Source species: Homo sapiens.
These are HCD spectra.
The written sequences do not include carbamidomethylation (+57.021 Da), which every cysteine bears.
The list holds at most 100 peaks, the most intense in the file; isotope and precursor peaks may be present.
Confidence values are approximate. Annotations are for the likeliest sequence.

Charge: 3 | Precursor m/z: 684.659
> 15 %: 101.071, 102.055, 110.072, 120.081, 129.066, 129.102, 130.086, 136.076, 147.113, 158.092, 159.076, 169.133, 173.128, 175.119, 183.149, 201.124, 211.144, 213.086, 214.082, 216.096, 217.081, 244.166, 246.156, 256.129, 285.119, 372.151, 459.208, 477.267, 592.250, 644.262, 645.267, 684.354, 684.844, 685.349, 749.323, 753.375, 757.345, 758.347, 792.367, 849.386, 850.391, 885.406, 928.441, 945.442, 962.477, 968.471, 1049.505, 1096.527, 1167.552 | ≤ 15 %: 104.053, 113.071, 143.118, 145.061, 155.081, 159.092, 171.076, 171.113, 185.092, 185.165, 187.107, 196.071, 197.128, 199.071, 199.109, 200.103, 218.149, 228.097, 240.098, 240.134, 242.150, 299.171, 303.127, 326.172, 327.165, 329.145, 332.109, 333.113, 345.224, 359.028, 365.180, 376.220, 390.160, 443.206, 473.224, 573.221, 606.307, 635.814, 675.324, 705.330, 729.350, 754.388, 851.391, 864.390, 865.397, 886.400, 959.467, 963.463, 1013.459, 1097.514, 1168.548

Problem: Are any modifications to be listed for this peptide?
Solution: No, none to report.

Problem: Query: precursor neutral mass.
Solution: The m/z less the proton mass (1.00728), all multiplied by 3, is 2050.955 Da.

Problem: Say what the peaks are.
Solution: 101.071 -> Imm-Q; 102.055 -> Imm-E; 120.081 -> Imm-F; 129.102 -> y1-H2O; 130.086 -> y1-NH3; 147.113 -> y1; 200.103 -> internal AGA; 201.124 -> y2-NH3; 216.096 -> internal GAS; 218.149 -> y2; 376.220 -> y4; 443.206 -> b8 2+; 477.267 -> y5; 573.221 -> b5; 606.307 -> y6; 644.262 -> b6; 645.267 -> b6 M+1; 729.350 -> a7; 753.375 -> y7; 757.345 -> b7; 758.347 -> b7 M+1; 885.406 -> b8; 968.471 -> y9; 1013.459 -> b10; 1096.527 -> y11; 1167.552 -> y12; 1168.548 -> y12 M+1

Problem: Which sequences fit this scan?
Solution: DDRADALQAGASQFETSAAK
Conf.: very strong, 99%